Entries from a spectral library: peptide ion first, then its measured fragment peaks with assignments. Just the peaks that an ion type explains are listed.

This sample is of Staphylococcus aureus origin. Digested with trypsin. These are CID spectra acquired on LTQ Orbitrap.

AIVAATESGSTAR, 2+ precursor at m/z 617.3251
mass=246.16;height=108 y2+,
mass=284.20;height=245 b3+,
mass=327.24;height=69 a4+,
mass=347.20;height=332 y3+,
mass=355.23;height=238 b4+,
mass=398.28;height=135 a5+,
mass=426.27;height=535 b5+,
mass=434.24;height=480 y4+,
mass=491.26;height=934 y5+,
mass=509.31;height=123 b6-H2O+,
mass=525.26;height=192 y11++,
mass=527.32;height=329 b6+,
mass=578.29;height=999 y6+,
mass=638.35;height=267 b7-H2O+,
mass=656.36;height=365 b7+,
mass=707.33;height=529 y7+,
mass=725.38;height=123 b8-H2O+,
mass=743.39;height=389 b8+,
mass=782.40;height=75 b9-H2O+,
mass=800.41;height=156 b9+,
mass=808.38;height=737 y8+,
mass=879.41;height=375 y9+,
mass=887.45;height=124 b10+,
mass=950.45;height=321 y10+,
mass=1049.52;height=87 y11+
Confidence in the match: firm

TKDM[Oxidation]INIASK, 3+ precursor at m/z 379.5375
mass=129.10;height=52 y1-H2O+,
mass=147.11;height=29 y1+,
mass=200.14;height=34 internal IN-CO,
mass=209.64;height=53 y4++,
mass=212.14;height=37 b2-H2O+,
mass=216.13;height=30 y2-H2O+,
mass=228.13;height=50 internal IN,
mass=230.15;height=72 b2+,
mass=234.14;height=192 y2+,
mass=246.61;height=39 b4++,
mass=263.07;height=34 internal DM[Oxidation],
mass=266.66;height=100 y5++,
mass=287.17;height=26 y3-H2O+,
mass=303.15;height=221 b5++,
mass=305.18;height=999 y3+,
mass=323.20;height=35 y6++,
mass=351.17;height=66 b6-H2O++,
mass=351.66;height=353 b6-NH3++,
mass=358.21;height=217 parent-CH4SO+++,
mass=360.17;height=491 b6++,
mass=373.53;height=37 parent-H2O+++,
mass=373.86;height=90 parent-NH3+++,
mass=407.71;height=56 b7-H2O++,
mass=408.20;height=130 b7-NH3++,
mass=416.72;height=293 b7++,
mass=418.27;height=824 y4+,
mass=443.72;height=64 b8-NH3++,
mass=445.72;height=124 y8-NH3++,
mass=454.23;height=313 y8++,
mass=490.20;height=34 internal DM[Oxidation]IN,
mass=492.21;height=235 b4+,
mass=509.77;height=104 y9-NH3++,
mass=515.28;height=132 y5-NH3+,
mass=518.28;height=179 y9++,
mass=532.31;height=679 y5+,
mass=605.30;height=146 b5+,
mass=628.37;height=39 y6-NH3+,
mass=645.39;height=40 y6+,
mass=702.31;height=72 b6-NH3+,
mass=719.34;height=203 b6+
Confidence in the match: firm